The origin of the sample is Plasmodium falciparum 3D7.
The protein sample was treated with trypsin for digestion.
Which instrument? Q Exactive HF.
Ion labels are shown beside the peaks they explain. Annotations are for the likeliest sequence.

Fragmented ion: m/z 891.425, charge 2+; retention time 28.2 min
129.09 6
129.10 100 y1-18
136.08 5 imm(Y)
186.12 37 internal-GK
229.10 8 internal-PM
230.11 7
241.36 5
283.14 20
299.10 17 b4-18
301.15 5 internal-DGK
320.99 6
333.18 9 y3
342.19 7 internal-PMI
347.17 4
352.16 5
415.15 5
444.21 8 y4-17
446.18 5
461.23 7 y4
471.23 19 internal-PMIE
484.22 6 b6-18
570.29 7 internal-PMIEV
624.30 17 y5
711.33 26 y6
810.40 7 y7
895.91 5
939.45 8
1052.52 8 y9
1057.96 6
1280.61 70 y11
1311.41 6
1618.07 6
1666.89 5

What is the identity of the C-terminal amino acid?
That is lysine (K).

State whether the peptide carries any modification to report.
Modifications to report: none.

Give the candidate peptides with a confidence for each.
GGSDGKPMIEVSYQGEK
Match probability: 0.99
Alternatives: none in contention